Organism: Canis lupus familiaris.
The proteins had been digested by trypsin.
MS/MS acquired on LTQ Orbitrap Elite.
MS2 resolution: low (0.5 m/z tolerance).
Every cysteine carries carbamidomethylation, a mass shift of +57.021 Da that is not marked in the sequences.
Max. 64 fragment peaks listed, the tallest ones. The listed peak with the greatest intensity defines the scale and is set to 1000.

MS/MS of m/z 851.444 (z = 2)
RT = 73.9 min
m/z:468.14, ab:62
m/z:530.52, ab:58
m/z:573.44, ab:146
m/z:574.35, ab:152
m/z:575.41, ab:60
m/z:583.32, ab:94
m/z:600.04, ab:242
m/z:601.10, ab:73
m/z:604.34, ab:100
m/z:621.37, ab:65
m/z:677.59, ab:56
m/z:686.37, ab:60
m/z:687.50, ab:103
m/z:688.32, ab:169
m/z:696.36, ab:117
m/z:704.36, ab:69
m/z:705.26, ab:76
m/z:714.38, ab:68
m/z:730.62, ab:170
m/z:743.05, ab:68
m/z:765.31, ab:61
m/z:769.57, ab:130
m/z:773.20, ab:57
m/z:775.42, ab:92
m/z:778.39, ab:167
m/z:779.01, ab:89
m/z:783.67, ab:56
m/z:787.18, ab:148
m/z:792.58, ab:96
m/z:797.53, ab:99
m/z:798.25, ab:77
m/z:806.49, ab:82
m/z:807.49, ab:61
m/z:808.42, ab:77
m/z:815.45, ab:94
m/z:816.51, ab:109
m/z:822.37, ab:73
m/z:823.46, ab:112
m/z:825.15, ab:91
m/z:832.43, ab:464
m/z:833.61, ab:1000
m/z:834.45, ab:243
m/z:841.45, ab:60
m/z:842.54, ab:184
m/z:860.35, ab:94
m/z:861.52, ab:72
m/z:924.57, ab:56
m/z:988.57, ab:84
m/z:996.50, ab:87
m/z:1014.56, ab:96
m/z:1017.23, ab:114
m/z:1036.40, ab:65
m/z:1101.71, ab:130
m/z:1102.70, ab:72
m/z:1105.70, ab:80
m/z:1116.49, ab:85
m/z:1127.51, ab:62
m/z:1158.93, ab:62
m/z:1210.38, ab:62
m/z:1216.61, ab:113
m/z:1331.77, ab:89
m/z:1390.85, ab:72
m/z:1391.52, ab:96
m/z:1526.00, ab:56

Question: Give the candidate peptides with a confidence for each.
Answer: ELKDDLKGDLSGHFK
Estimated probability: 0.99
Lower-ranked matches: -

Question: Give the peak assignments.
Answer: [(688.32, "y6"), (860.35, "y8 +GD"), (988.57, "y9 +K"), (1101.71, "y10 +L"), (1216.61, "y11 +D"), (1331.77, "y12 +D"), (730.62, "y13^2 +K"), (787.18, "y14^2 +L"), (714.38, "b6"), (1014.56, "b9 +KGD"), (1127.51, "b10 +L"), (468.14, "b4-H2O"), (583.32, "b5-H2O"), (696.36, "b6-H2O"), (996.50, "b9-H2O"), (1390.85, "b13-H2O"), (573.44, "a5"), (686.37, "a6"), (1102.70, "y10+i")]

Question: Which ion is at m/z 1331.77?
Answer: The annotation at m/z 1331.77 is y12, which stands for the last 12 residues (DDLKGDLSGHFK), charge 1+.

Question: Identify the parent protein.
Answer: Annexin (ANXA3, A0A8C0NQP9), residues 139 to 153.

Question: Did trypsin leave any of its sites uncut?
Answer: Uncut after K3 and K7; total 2.

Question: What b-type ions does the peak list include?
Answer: b6, b9 and b10.